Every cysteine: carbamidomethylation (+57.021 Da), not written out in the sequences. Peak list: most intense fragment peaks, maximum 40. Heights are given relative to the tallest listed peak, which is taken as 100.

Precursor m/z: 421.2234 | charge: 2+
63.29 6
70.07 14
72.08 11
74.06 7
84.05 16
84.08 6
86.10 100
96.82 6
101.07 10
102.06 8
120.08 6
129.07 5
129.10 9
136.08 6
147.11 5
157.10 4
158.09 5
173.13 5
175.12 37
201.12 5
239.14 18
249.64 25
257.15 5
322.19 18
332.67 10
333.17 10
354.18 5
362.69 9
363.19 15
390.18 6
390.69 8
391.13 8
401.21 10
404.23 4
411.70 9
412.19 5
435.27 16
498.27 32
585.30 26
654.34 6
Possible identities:
#1 [+42.0106]-TISPPER	0.99
Calculated monoisotopic mass: 840.4341 Da
Matched intensity: 61%
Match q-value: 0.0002
Observed mass: 840.432 Da
Peak labels:
175.12 y_1+
401.21 y_3+
498.27 y_4+
249.64 y_4++
585.30 y_5+
257.15 b_2+
158.09 y_1-NH3+
239.14 b_2-H2O+
173.13 internal IS-CO
201.12 internal IS
70.07 imm. P
74.06 imm. T
84.05 imm. E-H2O
86.10 imm. L/I
102.06 imm. E

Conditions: Conditions of this sample: organism: Synechococcus; treatment: uninfected. Digested with trypsin. Measured on Q Exactive (HCD).